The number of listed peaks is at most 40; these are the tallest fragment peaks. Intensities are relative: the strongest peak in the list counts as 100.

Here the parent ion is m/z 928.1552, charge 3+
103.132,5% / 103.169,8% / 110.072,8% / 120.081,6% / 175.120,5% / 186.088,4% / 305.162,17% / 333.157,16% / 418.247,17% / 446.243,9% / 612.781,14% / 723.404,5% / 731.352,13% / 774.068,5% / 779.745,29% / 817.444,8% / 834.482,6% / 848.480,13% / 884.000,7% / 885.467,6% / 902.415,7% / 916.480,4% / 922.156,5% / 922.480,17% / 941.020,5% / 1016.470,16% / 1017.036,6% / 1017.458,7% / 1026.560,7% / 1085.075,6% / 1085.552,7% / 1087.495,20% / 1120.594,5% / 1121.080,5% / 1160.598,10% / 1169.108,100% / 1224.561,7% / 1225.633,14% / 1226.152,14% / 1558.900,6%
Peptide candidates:
1. GAGFLPAHLRPIAGSLHANGNPWSGER, 90%
Modified residues: none
Precursor mass error: +8.1 ppm
Explained intensity: 75%
Bond coverage: 13 of 26
Stretches of unproven order: G1-A2, H8-S15, G20-N21, P22-E26
What each peak is:
H immonium: 110.07
F immonium: 120.08
y1: 175.12
b3: 186.09
a4: 305.16
b4: 333.16
a5: 418.25
b5: 446.24
y11(2+): 612.78
b15(2+): 723.40
y6: 731.35
b17(2+): 848.48
b18(2+): 884.00
y25(3+): 885.47
y8: 902.42
precursor-18(3+): 922.16
precursor-17(3+): 922.48
b19(2+): 941.02
y9: 1016.47
b21(2+): 1026.56
y20(2+): 1085.08
y10: 1087.50
y21(2+): 1120.59
y22-17(2+): 1160.60
y22(2+): 1169.11
y11: 1224.56
b16: 1558.90

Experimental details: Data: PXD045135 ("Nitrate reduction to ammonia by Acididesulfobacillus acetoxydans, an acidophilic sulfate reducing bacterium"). Source species: Acididesulfobacillus acetoxydans. The protease used was trypsin. Setup: Orbitrap Exploris 480, HCD.